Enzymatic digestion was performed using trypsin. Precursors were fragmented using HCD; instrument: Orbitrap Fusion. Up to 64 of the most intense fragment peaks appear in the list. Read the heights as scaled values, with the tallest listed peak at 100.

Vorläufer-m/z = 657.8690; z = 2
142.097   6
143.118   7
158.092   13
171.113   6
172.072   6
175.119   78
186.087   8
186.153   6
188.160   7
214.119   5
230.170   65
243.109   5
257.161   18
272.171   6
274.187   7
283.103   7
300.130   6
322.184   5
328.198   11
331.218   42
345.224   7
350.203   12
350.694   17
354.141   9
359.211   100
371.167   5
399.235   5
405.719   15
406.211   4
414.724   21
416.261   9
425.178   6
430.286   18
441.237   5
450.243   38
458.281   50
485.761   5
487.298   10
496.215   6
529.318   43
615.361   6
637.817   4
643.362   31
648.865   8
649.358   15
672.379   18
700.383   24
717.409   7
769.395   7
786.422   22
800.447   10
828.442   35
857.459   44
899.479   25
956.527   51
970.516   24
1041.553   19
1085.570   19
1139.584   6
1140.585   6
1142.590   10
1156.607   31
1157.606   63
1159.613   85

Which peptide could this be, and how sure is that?
(tmt)-EVANGQAAAVR
ID confidence: confident, 99%
Also possible: none

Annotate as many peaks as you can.
| m/z | ion |
|---|---|
| 143.118 | internal VA-CO |
| 158.092 | y1-NH3 |
| 171.113 | internal VA |
| 172.072 | internal NG |
| 175.119 | y1 |
| 186.087 | internal AN |
| 214.119 | internal AAA |
| 230.170 | tag ion |
| 243.109 | internal ANG |
| 257.161 | y2-NH3 |
| 274.187 | y2 |
| 300.130 | internal NGQ |
| 328.198 | y3-NH3 |
| 331.218 | a1 |
| 345.224 | y3 |
| 359.211 | b1 |
| 371.167 | internal ANGQ |
| 399.235 | y4-NH3 |
| 416.261 | y4 |
| 430.286 | a2 |
| 458.281 | b2 |
| 487.298 | y5 |
| 529.318 | b3 |
| 615.361 | y6 |
| 643.362 | b4 |
| 648.865 | precursor-H2O++ |
| 649.358 | precursor-NH3++ |
| 672.379 | y7 |
| 700.383 | b5 |
| 769.395 | y8-NH3 |
| 786.422 | y8 |
| 800.447 | a6 |
| 828.442 | b6 |
| 857.459 | y9 |
| 899.479 | b7 |
| 956.527 | y10 |
| 970.516 | b8 |
| 1041.553 | b9 |